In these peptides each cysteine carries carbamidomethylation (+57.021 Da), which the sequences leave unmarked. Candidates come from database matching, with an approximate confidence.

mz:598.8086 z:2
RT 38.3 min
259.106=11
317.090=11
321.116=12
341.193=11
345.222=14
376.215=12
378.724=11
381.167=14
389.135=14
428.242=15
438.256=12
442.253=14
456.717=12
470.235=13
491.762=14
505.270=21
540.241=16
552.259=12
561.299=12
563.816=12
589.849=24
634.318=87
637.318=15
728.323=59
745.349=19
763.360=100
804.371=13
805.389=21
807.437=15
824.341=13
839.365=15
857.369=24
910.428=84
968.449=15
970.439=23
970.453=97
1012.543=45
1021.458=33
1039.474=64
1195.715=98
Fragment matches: y3 (341.193), y4 (470.235), y6 (728.323), y7 (857.369), y8 (970.453), y7-18 (839.365)
Sequence: LILEEEEHGK [near certain, 99%]
Modified residues: none; Elemental formula: C52H85N13O19; Error: -4.9 ppm; Explained intensity: 19%; Cleavages seen: 5 of 9; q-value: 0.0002; Source protein: 2-oxoglutarate dehydrogenase, mitochondrial (kgd1, O74378); Position in protein: 872-881; Organism: Schizosaccharomyces pombe; Precursor neutral mass: 1195.603 Da; Residues the ladder does not order: H8-K10

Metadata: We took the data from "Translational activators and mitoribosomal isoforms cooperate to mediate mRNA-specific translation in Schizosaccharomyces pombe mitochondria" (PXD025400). Sample origin: Schizosaccharomyces pombe 927. Sample conditions: material: mitochondria; extract: anti-cMyc immunoprecipitate. For digestion, trypsin was used. The instrument in this experiment was timsTOF Pro.